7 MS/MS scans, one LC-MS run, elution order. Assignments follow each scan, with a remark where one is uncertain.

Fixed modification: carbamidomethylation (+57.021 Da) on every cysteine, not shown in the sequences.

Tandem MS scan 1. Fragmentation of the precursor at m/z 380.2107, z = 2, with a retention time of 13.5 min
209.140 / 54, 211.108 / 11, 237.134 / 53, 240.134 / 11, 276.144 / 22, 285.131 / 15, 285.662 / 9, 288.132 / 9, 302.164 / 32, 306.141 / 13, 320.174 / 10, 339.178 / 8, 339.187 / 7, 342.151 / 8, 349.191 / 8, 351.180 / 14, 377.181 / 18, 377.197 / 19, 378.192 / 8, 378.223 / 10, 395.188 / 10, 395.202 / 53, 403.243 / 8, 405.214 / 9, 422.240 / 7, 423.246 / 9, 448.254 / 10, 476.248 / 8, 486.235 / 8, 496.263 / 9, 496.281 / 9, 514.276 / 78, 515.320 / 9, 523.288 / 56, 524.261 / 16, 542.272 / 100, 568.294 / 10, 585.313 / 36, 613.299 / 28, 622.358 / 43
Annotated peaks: b5 = 542.272, a5 = 514.276, y5 = 523.288, a2 = 209.140, b4 = 395.202, b2 = 237.134, y6 = 622.358, a6 = 585.313, b6 = 613.299, b4-H2O = 377.197, TGFA internal = 377.181, b5-H2O = 524.261, b3-H2O = 320.174, y4-NH3 = 405.214, y4 = 422.240
First choice: HVTGFAK (confidence 99%)

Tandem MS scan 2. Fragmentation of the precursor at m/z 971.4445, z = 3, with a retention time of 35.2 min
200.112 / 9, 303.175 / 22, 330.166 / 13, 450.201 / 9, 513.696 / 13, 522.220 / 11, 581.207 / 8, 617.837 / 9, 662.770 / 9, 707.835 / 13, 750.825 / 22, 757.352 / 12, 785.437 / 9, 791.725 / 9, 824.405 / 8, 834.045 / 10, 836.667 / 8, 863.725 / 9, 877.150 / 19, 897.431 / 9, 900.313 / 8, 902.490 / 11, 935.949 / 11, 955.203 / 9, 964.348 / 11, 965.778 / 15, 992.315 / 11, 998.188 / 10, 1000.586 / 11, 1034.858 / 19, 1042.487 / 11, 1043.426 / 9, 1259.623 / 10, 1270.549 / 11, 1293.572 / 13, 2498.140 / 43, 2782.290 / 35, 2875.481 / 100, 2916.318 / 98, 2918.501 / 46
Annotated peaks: y22 = 2498.140, y2 = 303.175, precursor-NH3+++ = 965.778, y8-NH3++ = 513.696, y11 = 1270.549, y8++ = 522.220, y8 = 1043.426
First choice: MPVSPQDQASPLYVEGVACPACHDQR (confidence 60%)

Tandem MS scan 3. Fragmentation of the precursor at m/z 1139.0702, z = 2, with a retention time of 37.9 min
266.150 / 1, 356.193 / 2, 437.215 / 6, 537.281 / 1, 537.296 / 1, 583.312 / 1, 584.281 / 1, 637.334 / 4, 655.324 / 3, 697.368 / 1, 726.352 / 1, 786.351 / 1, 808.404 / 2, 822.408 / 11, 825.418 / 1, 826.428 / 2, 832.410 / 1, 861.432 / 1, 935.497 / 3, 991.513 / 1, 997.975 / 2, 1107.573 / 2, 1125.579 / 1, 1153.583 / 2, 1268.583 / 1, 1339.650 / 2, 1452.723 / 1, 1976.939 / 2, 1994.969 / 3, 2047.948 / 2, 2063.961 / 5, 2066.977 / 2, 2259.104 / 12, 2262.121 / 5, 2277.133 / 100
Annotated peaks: precursor = 2277.133, y7 = 822.408, y3 = 437.215, y5 = 637.334, y8 = 935.497, y10 = 1153.583, b9-NH3 = 808.404, y12 = 1339.650, NQL internal = 356.193, y20-NH3 = 2047.948, y19-NH3 = 1976.939, y13 = 1452.723, b11-H2O = 991.513, b8 = 697.368, y11 = 1268.583, b7 = 583.312, b9 = 825.418
First choice: VIAGGANNQLADAM[Oxidation]IGQTVFDR (confidence 90%)

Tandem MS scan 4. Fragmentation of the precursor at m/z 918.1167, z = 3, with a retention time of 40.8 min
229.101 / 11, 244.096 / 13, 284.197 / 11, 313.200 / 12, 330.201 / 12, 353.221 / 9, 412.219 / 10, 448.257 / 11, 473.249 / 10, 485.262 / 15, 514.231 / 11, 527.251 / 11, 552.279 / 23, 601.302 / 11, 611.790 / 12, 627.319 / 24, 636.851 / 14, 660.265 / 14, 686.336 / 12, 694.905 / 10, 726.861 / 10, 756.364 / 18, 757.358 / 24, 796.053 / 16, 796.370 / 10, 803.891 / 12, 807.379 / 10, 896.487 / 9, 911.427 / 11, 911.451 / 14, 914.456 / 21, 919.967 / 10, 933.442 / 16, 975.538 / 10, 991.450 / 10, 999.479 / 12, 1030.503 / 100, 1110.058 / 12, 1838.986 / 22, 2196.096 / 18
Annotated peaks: y10 = 1030.503, b6 = 627.319, b7 = 756.364, y9 = 933.442, b5 = 514.231, AVI internal = 284.197
First choice: DPMAVIEPEASPLTAEAPAGEGSPM[Oxidation]LR (confidence 60%)

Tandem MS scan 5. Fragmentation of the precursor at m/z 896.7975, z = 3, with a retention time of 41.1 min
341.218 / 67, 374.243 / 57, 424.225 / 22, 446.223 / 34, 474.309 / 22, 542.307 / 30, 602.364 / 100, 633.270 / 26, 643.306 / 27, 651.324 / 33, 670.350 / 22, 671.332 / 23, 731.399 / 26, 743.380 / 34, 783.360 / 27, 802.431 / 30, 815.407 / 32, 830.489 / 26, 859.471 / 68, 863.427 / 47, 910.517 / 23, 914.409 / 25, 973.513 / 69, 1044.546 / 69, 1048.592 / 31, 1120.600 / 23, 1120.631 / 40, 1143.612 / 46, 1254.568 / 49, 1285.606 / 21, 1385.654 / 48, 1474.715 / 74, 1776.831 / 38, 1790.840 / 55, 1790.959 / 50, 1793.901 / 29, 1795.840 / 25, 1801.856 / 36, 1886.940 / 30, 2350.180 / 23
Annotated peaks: y6 = 602.364, b15 = 1474.715, y10 = 973.513, y11 = 1044.546, y9 = 859.471, b14-H2O = 1385.654, y12 = 1143.612, b8-NH3 = 815.407, y8 = 802.431, b5-H2O = 542.307, b20 = 1886.940, y7 = 731.399
First choice: IEVFANTGSVADAQAAVANGAEGSGLLR (confidence 90%)

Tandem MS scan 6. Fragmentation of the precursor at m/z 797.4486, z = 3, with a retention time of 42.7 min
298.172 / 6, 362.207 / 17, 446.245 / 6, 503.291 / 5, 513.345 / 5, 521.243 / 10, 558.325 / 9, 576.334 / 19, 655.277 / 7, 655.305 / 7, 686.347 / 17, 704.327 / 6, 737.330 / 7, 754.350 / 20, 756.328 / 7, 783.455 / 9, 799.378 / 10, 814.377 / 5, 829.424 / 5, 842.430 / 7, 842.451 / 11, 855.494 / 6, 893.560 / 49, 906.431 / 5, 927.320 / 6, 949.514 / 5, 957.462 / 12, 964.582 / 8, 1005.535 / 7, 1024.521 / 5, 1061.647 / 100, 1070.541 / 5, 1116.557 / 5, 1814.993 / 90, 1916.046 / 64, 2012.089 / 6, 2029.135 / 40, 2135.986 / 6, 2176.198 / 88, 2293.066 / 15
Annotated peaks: y10 = 1061.647, y17 = 1814.993, y20 = 2176.198, y18 = 1916.046, y8 = 893.560, y19 = 2029.135, b5 = 576.334, b3 = 362.207, b5-H2O = 558.325, y9 = 964.582, y19-NH3 = 2012.089, y4 = 513.345, y18-H2O++ = 949.514
First choice: TLFLTPANGEWVPAPSPVLRPK (confidence 90%)

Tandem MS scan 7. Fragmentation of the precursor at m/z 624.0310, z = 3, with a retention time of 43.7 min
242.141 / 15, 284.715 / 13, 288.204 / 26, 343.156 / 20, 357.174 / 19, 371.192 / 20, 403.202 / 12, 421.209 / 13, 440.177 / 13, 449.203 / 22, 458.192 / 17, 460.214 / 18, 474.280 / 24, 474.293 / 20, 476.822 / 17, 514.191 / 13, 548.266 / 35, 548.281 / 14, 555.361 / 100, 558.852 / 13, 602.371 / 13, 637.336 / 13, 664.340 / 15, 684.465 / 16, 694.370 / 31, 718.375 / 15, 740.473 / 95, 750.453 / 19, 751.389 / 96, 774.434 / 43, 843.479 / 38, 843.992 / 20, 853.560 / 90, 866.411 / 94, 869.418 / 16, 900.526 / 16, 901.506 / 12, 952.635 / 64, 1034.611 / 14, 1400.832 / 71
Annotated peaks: y5 = 555.361, y7 = 740.473, y8 = 853.560, y13 = 1400.832, y9 = 952.635, y16++ = 843.479, GDLY internal = 449.203, b4 = 371.192, y14++ = 750.453, y9++ = 476.822
First choice: ALDAVGDLYVLGKPIIGR (confidence 90%)

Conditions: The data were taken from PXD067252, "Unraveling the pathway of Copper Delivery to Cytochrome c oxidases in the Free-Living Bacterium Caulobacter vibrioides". The sample was obtained from Caulobacter vibrioides NA1000. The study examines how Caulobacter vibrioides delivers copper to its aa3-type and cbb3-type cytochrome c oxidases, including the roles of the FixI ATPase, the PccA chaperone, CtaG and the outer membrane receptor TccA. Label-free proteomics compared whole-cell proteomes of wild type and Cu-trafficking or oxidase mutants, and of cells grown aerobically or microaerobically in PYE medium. Sample conditions: strain: NA1000; material: whole cells. The peptides result from digestion with trypsin. What were the spectra measured on? timsTOF Pro.